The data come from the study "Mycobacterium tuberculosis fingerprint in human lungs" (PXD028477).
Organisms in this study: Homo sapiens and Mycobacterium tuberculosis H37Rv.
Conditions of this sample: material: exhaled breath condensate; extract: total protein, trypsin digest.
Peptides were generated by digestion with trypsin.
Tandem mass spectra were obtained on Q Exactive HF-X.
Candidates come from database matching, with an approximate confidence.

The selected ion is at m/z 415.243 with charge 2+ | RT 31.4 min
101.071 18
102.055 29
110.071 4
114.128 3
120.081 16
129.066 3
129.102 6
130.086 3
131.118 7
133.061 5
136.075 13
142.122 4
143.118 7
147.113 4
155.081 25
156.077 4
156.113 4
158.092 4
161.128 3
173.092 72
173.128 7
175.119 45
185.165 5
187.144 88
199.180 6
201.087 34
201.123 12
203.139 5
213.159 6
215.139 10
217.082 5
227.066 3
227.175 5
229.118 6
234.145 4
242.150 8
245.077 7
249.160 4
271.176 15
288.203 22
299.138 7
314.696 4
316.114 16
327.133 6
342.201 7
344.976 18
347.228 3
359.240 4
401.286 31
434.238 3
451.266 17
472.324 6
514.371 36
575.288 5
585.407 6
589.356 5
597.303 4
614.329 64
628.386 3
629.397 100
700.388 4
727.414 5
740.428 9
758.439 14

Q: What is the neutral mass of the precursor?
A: (m/z − 1.00728) × 2 = 828.471 Da.

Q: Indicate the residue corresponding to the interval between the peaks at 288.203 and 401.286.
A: They sit 113.083 apart, and that matches leucine or isoleucine (L/I) (residue mass 113.084).

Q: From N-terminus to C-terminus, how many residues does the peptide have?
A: 7 residues in total.

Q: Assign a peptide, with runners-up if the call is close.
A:
#1 AEDLLIR, 99%

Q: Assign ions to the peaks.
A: immonium E 102.055, y1-NH3 158.092, a2 173.092, y1 175.119, internal-LL-CO 199.180, b2 201.087, internal-DL-CO 201.123, internal-ED-CO 217.082, internal-ED-H2O 227.066, internal-LL 227.175, internal-DL 229.118, internal-ED 245.077, y2-NH3 271.176, y2 288.203, b3 316.114, internal-DLL 342.201, y3 401.286, y4 514.371, y5 629.397, y6-H2O 740.428, y6 758.439

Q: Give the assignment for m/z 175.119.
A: For m/z 175.119, the assignment is y1: the last residue (R), charge 1+.

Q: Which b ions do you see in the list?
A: b2 and b3.